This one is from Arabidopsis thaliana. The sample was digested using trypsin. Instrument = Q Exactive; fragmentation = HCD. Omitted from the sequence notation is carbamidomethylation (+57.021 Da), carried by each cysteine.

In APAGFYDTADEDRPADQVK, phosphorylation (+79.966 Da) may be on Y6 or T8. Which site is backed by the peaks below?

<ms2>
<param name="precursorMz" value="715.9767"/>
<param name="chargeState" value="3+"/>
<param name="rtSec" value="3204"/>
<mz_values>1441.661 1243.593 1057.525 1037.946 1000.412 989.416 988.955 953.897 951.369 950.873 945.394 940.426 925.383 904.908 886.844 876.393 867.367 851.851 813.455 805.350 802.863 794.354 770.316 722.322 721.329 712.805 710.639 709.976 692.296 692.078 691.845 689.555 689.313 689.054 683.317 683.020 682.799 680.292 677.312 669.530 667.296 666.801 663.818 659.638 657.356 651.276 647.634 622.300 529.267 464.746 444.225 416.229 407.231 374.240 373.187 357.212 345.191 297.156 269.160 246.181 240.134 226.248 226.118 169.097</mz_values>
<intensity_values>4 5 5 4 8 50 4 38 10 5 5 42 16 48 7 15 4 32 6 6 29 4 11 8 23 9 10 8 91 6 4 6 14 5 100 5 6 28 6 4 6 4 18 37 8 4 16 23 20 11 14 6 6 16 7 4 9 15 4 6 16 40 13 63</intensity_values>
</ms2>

The modification is located at T8, i.e. APAGFYDT(ph)ADEDRPADQVK. The observation of y(12)^2 at 712.805 and y(13)^2 at 770.316 is consistent with T8 and inconsistent with Y6.

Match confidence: near certain
Peak identities:
683.317	parent-H3PO4^3
692.296	y(18)^3
169.097	b(2)
989.416	y(17)^2
904.908	y(16)-H3PO4^2
940.426	y(17)-H3PO4^2
953.897	y(16)^2
851.851	y(14)^2
802.863	y(14)-H3PO4^2
622.300	y(11)^2
721.329	y(13)-H3PO4^2
529.267	y(9)^2
663.818	y(12)-H3PO4^2
240.134	b(3)
925.383	y(15)^2
374.240	y(3)
297.156	b(4)
876.393	b(9)-H3PO4
444.225	b(5)
226.118	internal PAG
464.746	y(8)^2
770.316	y(13)^2
951.369	b(17)^2 13C
712.805	y(12)^2
657.356	y(6)
709.976	parent-H2O^3
1000.412	b(18)^2
373.187	internal PAGF
886.844	b(16)^2
416.229	a(5)
813.455	y(7)
805.350	b(8)-H3PO4
246.181	y(2)
407.231	y(7)^2
1057.525	y(9)
950.873	b(17)^2
1243.593	y(11)
1441.661	y(13)-H3PO4
357.212	y(3)-NH3
269.160	a(4)
1037.946	y(18)^2
651.276	internal PAGFYD
988.955	y(18)-H3PO4^2